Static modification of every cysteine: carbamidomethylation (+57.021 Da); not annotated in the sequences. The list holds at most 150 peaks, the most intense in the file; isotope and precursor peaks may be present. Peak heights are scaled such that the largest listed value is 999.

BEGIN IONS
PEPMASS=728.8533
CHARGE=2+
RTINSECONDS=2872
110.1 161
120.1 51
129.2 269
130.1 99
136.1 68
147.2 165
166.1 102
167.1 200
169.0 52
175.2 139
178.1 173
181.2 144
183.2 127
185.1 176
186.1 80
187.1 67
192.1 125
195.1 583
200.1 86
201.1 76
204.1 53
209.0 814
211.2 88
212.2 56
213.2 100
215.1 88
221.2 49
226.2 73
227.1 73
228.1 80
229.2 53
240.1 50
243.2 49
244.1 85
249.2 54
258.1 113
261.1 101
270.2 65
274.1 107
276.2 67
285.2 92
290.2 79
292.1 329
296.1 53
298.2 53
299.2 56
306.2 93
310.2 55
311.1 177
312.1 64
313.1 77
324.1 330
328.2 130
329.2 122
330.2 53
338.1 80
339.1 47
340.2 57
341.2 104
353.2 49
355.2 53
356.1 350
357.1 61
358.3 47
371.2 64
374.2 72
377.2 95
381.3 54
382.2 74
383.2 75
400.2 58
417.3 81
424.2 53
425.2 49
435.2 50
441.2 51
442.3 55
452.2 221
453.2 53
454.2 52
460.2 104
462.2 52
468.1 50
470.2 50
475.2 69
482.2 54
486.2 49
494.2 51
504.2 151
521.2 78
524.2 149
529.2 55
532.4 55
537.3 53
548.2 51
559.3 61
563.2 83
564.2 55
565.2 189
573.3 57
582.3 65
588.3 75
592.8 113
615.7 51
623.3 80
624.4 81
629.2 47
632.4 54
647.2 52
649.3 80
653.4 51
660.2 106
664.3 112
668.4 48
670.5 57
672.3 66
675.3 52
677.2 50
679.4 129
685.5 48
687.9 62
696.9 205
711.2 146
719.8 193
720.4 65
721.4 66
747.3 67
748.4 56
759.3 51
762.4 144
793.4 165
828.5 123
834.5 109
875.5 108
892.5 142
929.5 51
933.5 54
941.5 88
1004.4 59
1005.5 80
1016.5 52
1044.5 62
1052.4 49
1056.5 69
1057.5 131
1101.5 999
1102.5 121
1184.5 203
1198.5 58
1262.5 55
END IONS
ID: AHM[+15.9949]PEILQW[+31.9898]QR (highly likely)
Precursor error: -0.6 ppm | Bonds covered: 7 of 10 | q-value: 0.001 | Residues whose order the peaks leave open: A1-H2, P4-E5, W9-Q10
Labelled peaks: immonium H 110.1; y1 175.2; a2 181.2; b2 209.0; y2-H2O 285.2; a3 328.2; b3-H2O 338.1; b3 356.1; b3+i 357.1; b4-H2O 435.2; y3-NH3 504.2; y3 521.2; b5 582.3; y4 649.3; b6-H2O 677.2; prec-H2O^2 719.8; y5 762.4; y6 875.5; y8 1101.5; y8+i 1102.5

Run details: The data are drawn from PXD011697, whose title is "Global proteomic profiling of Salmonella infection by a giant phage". Organism(s): Salmonella phage SPN3US. Experimental condition: material: cells; medium: M9CA medium with glucose. Protease: trypsin. Measured on Orbitrap Fusion Lumos. Fragment m/z values are accurate only to about 0.5.